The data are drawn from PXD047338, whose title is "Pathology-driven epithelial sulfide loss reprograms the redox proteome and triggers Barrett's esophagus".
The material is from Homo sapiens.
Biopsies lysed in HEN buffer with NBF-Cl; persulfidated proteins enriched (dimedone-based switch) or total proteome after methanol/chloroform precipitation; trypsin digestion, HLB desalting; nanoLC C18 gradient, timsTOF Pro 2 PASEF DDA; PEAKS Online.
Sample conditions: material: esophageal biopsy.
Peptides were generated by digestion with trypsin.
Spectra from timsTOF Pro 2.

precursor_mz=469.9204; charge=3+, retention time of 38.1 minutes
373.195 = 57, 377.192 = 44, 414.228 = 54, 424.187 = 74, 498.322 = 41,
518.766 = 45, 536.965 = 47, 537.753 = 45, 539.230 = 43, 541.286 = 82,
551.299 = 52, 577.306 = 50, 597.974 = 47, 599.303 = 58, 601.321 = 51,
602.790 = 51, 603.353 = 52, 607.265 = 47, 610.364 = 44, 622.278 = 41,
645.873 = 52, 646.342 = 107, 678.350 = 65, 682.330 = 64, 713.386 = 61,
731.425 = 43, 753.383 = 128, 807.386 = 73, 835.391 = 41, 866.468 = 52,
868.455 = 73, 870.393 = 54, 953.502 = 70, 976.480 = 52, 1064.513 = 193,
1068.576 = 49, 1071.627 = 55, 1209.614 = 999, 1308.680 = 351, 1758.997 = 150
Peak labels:
m/z 753.38: y(6)
m/z 377.19: y(6)++
m/z 866.47: y(7)
m/z 953.50: y(8)
m/z 541.29: y(9)++
m/z 1209.61: y(11)
m/z 1308.68: y(12)
m/z 1064.51: y(9)-NH3
m/z 646.34: y(12)-NH3++
Ranked matches:
* VVGAQSLKEM[Dioxidation]VSK | probable
Modified residues: dioxidation on M10 | Elemental formula: C59H106N16O21S | Theoretical neutral mass: 1406.7439 Da | Mass error: -3.2 ppm | Matched intensity: 54% | Backbone bonds with an ion: 6 of 12 | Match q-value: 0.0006 | Species: Homo sapiens